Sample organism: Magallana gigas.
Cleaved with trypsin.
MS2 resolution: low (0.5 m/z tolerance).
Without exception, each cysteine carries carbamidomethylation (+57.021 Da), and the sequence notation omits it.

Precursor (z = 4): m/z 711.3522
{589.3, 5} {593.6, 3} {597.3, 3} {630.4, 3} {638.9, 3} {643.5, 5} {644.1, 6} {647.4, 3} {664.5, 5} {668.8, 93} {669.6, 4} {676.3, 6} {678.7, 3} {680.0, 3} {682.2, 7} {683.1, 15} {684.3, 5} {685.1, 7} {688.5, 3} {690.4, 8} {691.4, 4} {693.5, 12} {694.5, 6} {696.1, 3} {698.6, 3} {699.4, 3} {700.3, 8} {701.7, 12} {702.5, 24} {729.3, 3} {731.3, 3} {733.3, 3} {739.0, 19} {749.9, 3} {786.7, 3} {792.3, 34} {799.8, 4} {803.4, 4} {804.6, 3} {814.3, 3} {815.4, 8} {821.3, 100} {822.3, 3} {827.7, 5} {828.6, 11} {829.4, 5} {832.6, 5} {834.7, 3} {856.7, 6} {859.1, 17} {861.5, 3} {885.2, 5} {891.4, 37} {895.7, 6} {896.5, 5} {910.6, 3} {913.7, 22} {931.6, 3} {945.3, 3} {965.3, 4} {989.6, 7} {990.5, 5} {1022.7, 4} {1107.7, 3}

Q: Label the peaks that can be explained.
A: 739.0 = y20+++, 792.3 = y21+++, 815.4 = y22-H2O+++ or y22-NH3+++, 821.3 = y22+++, 859.1 = y23+++, 891.4 = y24+++

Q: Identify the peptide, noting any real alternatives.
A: NGPISCGIDATEKLEAYQGGIYTEKK 95%

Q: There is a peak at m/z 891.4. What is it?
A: m/z 891.4 is y24+++: the last 24 residues (PISCGIDATEKLEAYQGGIYTEKK), charge 3+.